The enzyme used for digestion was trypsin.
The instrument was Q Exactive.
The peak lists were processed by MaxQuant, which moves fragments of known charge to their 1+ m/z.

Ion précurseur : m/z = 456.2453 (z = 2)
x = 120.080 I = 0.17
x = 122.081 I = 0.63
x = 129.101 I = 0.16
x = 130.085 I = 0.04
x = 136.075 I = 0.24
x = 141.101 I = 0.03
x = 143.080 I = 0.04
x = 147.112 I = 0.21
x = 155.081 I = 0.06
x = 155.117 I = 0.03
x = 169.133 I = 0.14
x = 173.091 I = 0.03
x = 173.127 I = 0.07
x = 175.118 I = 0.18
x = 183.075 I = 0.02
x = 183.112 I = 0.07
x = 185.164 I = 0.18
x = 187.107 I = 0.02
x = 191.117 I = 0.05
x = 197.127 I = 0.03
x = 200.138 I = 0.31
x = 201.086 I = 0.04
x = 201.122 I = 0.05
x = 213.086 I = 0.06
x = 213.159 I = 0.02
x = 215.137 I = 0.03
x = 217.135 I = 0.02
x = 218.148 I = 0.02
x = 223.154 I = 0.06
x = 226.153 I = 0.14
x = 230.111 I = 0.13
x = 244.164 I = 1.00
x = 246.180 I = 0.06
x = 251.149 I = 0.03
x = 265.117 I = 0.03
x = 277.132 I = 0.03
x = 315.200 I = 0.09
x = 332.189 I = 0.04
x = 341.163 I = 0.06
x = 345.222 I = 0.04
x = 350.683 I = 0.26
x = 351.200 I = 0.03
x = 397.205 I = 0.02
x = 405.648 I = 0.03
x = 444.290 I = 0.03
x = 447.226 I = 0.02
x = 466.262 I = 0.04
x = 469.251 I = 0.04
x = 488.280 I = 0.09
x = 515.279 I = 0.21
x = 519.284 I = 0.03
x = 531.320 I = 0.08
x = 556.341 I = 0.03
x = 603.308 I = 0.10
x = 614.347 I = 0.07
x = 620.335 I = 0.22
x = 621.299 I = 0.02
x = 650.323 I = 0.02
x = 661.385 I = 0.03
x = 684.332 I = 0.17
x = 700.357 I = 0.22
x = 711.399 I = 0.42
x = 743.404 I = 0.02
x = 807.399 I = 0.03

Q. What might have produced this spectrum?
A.
  EAPVAEAPK [99%]

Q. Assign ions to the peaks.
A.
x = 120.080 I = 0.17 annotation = unknown
x = 122.081 I = 0.63 annotation = unknown
x = 129.101 I = 0.16 annotation = y1-H2O
x = 130.085 I = 0.04 annotation = y1-NH3
x = 136.075 I = 0.24 annotation = unknown
x = 141.101 I = 0.03 annotation = unknown
x = 143.080 I = 0.04 annotation = unknown
x = 147.112 I = 0.21 annotation = y1
x = 155.081 I = 0.06 annotation = unknown
x = 155.117 I = 0.03 annotation = unknown
x = 169.133 I = 0.14 annotation = unknown
x = 173.091 I = 0.03 annotation = a2
x = 173.127 I = 0.07 annotation = unknown
x = 175.118 I = 0.18 annotation = unknown
x = 183.075 I = 0.02 annotation = b2-H2O
x = 183.112 I = 0.07 annotation = unknown
x = 185.164 I = 0.18 annotation = unknown
x = 187.107 I = 0.02 annotation = unknown
x = 191.117 I = 0.05 annotation = unknown
x = 197.127 I = 0.03 annotation = unknown
x = 200.138 I = 0.31 annotation = unknown
x = 201.086 I = 0.04 annotation = b2
x = 201.122 I = 0.05 annotation = unknown
x = 213.086 I = 0.06 annotation = unknown
x = 213.159 I = 0.02 annotation = unknown
x = 215.137 I = 0.03 annotation = unknown
x = 217.135 I = 0.02 annotation = unknown
x = 218.148 I = 0.02 annotation = unknown
x = 223.154 I = 0.06 annotation = unknown
x = 226.153 I = 0.14 annotation = y2-H2O
x = 230.111 I = 0.13 annotation = unknown
x = 244.164 I = 1.00 annotation = y2
x = 246.180 I = 0.06 annotation = unknown
x = 251.149 I = 0.03 annotation = unknown
x = 265.117 I = 0.03 annotation = unknown
x = 277.132 I = 0.03 annotation = unknown
x = 315.200 I = 0.09 annotation = y3
x = 332.189 I = 0.04 annotation = unknown
x = 341.163 I = 0.06 annotation = unknown
x = 345.222 I = 0.04 annotation = unknown
x = 350.683 I = 0.26 annotation = unknown
x = 351.200 I = 0.03 annotation = unknown
x = 397.205 I = 0.02 annotation = b4
x = 405.648 I = 0.03 annotation = unknown
x = 444.290 I = 0.03 annotation = unknown
x = 447.226 I = 0.02 annotation = unknown
x = 466.262 I = 0.04 annotation = unknown
x = 469.251 I = 0.04 annotation = unknown
x = 488.280 I = 0.09 annotation = unknown
x = 515.279 I = 0.21 annotation = y5
x = 519.284 I = 0.03 annotation = unknown
x = 531.320 I = 0.08 annotation = unknown
x = 556.341 I = 0.03 annotation = unknown
x = 603.308 I = 0.10 annotation = unknown
x = 614.347 I = 0.07 annotation = y6
x = 620.335 I = 0.22 annotation = unknown
x = 621.299 I = 0.02 annotation = unknown
x = 650.323 I = 0.02 annotation = unknown
x = 661.385 I = 0.03 annotation = unknown
x = 684.332 I = 0.17 annotation = unknown
x = 700.357 I = 0.22 annotation = unknown
x = 711.399 I = 0.42 annotation = y7
x = 743.404 I = 0.02 annotation = unknown
x = 807.399 I = 0.03 annotation = unknown

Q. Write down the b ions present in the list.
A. b2 and b4.

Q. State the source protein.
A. Probable elongation factor 1-gamma 1 (At1g09640, O04487), residues 234 to 242.

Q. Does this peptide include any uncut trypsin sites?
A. Zero missed sites.